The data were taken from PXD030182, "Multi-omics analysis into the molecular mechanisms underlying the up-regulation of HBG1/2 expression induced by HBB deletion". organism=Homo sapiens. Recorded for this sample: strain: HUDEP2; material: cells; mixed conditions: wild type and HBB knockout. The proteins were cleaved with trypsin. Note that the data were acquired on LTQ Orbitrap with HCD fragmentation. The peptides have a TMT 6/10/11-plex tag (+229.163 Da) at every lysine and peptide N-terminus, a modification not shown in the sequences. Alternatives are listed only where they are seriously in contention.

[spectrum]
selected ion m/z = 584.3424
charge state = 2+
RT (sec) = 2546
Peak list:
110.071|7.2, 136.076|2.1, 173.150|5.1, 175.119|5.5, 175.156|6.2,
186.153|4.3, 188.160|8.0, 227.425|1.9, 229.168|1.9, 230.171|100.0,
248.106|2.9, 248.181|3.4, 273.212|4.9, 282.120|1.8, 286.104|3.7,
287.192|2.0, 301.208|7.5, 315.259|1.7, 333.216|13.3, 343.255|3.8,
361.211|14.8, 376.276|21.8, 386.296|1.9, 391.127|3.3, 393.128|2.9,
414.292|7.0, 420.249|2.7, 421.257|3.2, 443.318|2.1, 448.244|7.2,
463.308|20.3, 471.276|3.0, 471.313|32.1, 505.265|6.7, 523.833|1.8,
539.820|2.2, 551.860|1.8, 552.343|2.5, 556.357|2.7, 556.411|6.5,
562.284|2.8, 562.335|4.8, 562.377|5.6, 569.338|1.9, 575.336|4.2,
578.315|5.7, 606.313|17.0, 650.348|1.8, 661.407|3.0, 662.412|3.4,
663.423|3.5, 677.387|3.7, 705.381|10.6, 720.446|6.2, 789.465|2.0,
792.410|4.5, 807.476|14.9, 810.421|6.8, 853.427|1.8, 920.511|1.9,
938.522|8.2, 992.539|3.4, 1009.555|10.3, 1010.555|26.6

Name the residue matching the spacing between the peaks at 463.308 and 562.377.
Observed difference: 99.069. Matching residue: valine (V). Residue mass: 99.068.

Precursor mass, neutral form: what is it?
1166.670 Da, calculated as (m/z − 1.00728) × 2.

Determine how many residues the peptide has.
7 residues long.

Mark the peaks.
376.276 y1 +K | 463.308 y2 +S | 562.377 y3 +V | 663.423 y4 +T | 720.446 y5 +G | 807.476 y6 +S | 361.211 b1 +M | 448.244 b2 +S | 505.265 b3 +G | 606.313 b4 +T | 705.381 b5 +V | 792.410 b6 +S | 789.465 y6-18 | 333.216 a1 | 420.249 a2 | 578.315 a4 | 677.387 a5 | 575.336 parent-18^2 | 230.171 intact tag

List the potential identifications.
MSGTVSK
Assignment confidence: 99%
Alternative assignments: n/a

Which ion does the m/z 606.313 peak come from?
For m/z 606.313, the assignment is b4: the first 4 residues (MSGT), charge 1+.

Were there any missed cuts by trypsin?
None.